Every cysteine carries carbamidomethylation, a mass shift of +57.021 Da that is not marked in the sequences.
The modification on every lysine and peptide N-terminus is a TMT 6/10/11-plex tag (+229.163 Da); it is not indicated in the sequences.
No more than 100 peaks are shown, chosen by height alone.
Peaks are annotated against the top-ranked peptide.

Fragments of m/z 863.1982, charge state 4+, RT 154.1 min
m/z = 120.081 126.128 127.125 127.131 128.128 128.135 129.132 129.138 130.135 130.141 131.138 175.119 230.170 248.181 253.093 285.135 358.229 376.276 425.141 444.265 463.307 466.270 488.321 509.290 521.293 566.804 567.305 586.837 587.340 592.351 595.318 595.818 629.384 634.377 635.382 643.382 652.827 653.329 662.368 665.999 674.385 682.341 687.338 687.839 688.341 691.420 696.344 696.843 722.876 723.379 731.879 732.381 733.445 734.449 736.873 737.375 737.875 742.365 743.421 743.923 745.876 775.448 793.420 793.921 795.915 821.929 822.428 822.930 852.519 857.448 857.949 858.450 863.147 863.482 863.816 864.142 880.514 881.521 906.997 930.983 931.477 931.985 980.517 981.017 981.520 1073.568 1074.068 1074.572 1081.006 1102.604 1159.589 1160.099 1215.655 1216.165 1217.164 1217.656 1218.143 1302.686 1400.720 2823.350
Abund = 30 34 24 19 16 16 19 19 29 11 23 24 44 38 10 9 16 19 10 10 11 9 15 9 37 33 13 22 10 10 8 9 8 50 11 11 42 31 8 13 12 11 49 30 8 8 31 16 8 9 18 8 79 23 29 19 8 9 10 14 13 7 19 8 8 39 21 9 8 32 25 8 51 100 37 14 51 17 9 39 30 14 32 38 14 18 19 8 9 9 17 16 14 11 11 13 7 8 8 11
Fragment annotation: 120.081 immonium F; 126.128 tag reporter; 127.125 tag reporter; 127.131 tag reporter; 128.128 tag reporter; 128.135 tag reporter; 129.132 tag reporter; 129.138 tag reporter; 130.135 tag reporter; 130.141 tag reporter; 131.138 tag reporter; 175.119 y_1; 230.170 whole tag; 253.093 HD internal; 285.135 FH internal; 358.229 b_1; 425.141 HDGD internal; 466.270 y_8^2+; 488.321 y_4; 509.290 b_6^2+; 521.293 b_2; 566.804 b_7^2+; 567.305 b_7^2+ M+1; 595.318 b_8^2+; 595.818 b_8^2+ M+1; 634.377 b_3; 635.382 b_3 M+1; 652.827 b_9^2+; 653.329 b_9^2+ M+1; 674.385 y_6; 687.338 b_10-H2O^2+; 687.839 b_10-H2O^2+ M+1; 688.341 b_10-H2O^2+ M+2; 696.344 b_10^2+; 696.843 b_10^2+ M+1; 733.445 b_4; 734.449 b_4 M+1; 736.873 b_11-H2O^2+; 737.375 b_11-H2O^2+ M+1; 737.875 b_11-H2O^2+ M+2; 745.876 b_11^2+; 793.420 y_15^2+; 793.921 y_15^2+ M+1; 821.929 y_16^2+; 822.428 y_16^2+ M+1; 822.930 y_16^2+ M+2; 852.519 a_5; 857.448 y_17^2+; 857.949 y_17^2+ M+1; 858.450 y_17^2+ M+2; 880.514 b_5; 881.521 b_5 M+1; 930.983 y_18^2+; 931.477 y_18^2+ M+1; 931.985 y_18^2+ M+2; 980.517 y_19^2+; 981.017 y_19^2+ M+1; 981.520 y_19^2+ M+2; 1073.568 y_21^2+; 1074.068 y_21^2+ M+1; 1074.572 y_21^2+ M+2; 1159.589 y_23^2+; 1160.099 y_23^2+ M+1; 1400.720 y_13-NH3
Proposed sequence: QYLVFHDGDSVVFAGPAGNSVETRGELLSR (prob. 0.99)
Elemental formula: C150[13C]4H238N41[15N]O48
Intensity explained: 71%
Bonds covered: 19 of 29
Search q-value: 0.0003
Protein's organism: Homo sapiens
Neutral mass: 3448.764 Da

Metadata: Taxon: Homo sapiens. Sample details: material: lung tissue; clinical group: never-smoker lung adenocarcinoma without EGFR or ALK alteration; extract: tryptic peptides, high-pH reversed-phase fraction, global proteome; fraction: 19. The protein sample was treated with trypsin for digestion. Which instrument and fragmentation? Q Exactive and HCD.